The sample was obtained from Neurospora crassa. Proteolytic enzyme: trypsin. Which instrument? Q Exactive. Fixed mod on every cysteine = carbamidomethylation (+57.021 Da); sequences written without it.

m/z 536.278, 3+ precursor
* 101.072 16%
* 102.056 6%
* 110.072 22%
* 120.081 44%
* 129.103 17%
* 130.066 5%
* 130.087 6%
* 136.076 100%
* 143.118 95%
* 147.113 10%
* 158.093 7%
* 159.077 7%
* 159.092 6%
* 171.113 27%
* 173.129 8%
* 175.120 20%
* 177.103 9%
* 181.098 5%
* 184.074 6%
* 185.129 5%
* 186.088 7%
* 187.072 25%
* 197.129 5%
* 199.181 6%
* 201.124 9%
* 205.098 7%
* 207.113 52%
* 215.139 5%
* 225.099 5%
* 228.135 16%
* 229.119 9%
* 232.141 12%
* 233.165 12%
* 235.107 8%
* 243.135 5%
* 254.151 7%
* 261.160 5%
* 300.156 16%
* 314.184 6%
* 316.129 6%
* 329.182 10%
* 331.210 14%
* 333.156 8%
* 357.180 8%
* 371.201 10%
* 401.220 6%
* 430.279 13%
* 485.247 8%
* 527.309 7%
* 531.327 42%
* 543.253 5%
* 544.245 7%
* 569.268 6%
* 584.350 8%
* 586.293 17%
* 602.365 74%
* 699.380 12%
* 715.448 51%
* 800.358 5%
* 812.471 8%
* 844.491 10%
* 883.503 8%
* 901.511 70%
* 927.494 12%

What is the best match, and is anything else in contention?
AYQGFIDLLTNHSK
Probability: 99%

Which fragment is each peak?
136.076 [Imm-Y], 207.113 [a2], 120.081 [Imm-F], 110.072 [Imm-H], 129.103 [y1-H2O], 586.293 [y5], 101.072 [Imm-Q], 927.494 [y8], 699.380 [y6], 371.201 [y3], 147.113 [y1], 329.182 [int(LTN)], 177.103 [y3-H2O^2], 333.156 [int(QGF)], 235.107 [b2], 485.247 [y4], 812.471 [y7], 130.087 [y1-NH3], 569.268 [y5-NH3]

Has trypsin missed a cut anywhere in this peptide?
No.